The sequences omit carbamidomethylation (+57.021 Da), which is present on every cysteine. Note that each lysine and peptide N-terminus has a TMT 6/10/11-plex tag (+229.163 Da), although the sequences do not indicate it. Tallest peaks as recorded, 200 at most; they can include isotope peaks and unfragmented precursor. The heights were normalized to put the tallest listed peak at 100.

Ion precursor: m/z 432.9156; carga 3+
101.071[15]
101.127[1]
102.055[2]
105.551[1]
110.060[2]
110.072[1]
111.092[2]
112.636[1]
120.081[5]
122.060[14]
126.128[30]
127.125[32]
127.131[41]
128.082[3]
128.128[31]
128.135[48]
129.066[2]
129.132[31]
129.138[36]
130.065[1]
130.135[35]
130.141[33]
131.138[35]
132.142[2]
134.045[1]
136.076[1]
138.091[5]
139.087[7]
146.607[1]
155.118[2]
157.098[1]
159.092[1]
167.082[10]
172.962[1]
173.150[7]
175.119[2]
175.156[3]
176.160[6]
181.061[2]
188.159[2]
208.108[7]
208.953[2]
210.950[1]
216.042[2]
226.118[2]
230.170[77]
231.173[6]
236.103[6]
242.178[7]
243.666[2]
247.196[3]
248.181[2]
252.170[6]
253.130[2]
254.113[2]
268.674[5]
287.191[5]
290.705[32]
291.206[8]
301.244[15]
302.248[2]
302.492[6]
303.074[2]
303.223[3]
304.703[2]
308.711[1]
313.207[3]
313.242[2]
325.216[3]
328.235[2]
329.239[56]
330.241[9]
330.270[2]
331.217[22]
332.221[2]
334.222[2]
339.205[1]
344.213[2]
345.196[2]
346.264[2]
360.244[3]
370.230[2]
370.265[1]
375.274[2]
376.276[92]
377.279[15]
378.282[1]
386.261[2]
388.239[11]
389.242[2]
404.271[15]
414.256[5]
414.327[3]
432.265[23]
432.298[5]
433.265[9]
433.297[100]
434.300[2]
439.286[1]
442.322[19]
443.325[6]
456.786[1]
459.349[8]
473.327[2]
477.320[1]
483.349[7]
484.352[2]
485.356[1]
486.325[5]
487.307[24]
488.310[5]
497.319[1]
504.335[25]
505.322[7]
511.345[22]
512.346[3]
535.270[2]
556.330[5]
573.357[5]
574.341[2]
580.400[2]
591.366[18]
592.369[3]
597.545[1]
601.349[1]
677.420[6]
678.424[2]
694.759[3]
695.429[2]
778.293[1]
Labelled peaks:
| m/z | ion |
|---|---|
| 101.07 | imm. Q |
| 126.13 | reporter ion |
| 127.13 | reporter ion |
| 127.13 | reporter ion |
| 128.13 | reporter ion |
| 128.14 | reporter ion |
| 129.13 | reporter ion |
| 129.14 | reporter ion |
| 130.14 | reporter ion |
| 130.14 | reporter ion |
| 131.14 | reporter ion |
| 132.14 | reporter ion iso1 |
| 230.17 | tag ion |
| 231.17 | tag ion iso1 |
| 301.24 | a(1)+ |
| 302.25 | a(1)+ iso1 |
| 329.24 | b(1)+ |
| 330.24 | b(1)+ iso1 |
| 376.28 | y(1)+ |
| 377.28 | y(1)+ iso1 |
| 378.28 | y(1)+ iso2 |
| 414.33 | a(2)+ |
| 442.32 | b(2)+ |
| 443.33 | b(2)+ iso1 |
| 486.33 | y(2)-H2O+ |
| 487.31 | y(2)-NH3+ |
| 488.31 | y(2)-NH3+ iso1 |
| 504.34 | y(2)+ |
| 511.35 | b(3)-H3PO4+ |
| 512.35 | b(3)-H3PO4+ iso1 |
| 573.36 | y(3)-H2O+ |
| 574.34 | y(3)-NH3+ |
| 591.37 | y(3)+ |
| 592.37 | y(3)+ iso1 |
| 695.43 | b(5)-H3PO4+ |
Potential peptides:
1. VIS[+79.9663]PSQK [0.99]
Formula: C49[13C]8H100N11[15N]2O18P
Backbone bonds with an ion: 5 of 6
From protein: Putative Polycomb group protein ASXL2 (ASXL2, Q76L83)
Order not shown by the fragments: S3-P4

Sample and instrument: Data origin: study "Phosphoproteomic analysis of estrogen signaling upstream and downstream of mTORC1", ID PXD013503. Biological source: Homo sapiens. Conditions of this sample: strain: MCF-7; material: cells; mixed conditions: estrogen; estrogen plus rapamycin. The mass spectrometer used for acquisition was Q Exactive.